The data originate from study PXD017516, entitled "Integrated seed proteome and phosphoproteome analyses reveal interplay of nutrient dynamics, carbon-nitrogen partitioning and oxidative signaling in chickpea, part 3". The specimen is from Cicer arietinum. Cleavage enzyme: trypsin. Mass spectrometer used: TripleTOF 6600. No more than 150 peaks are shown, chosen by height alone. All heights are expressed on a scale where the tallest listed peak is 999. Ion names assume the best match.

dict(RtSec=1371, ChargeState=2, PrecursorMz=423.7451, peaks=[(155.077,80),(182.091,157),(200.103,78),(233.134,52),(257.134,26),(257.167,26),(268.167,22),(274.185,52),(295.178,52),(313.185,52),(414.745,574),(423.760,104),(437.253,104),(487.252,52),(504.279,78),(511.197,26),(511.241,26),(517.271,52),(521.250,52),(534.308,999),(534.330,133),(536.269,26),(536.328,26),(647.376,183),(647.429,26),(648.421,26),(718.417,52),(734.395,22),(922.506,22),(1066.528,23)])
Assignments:
y2 +VR: 274.185
y3 +Y: 437.253
y4 +P: 534.308
y5 +L: 647.376
y6 +A: 718.417
b2 +QA: 200.103
b3 +L: 313.185
y4-NH3: 517.271
b2-H2O: 182.091
b3-H2O: 295.178
prec-H2O(2+): 414.745
Best match: QALPYVR
Assignment confidence: secure, 99%
Runners-up: nothing close
Molecular formula: C39H63N11O10 | Theoretical neutral mass: 845.4759 Da | Precursor error: -0.3 ppm | Explained intensity: 73% | Bonds covered: 5 of 6 | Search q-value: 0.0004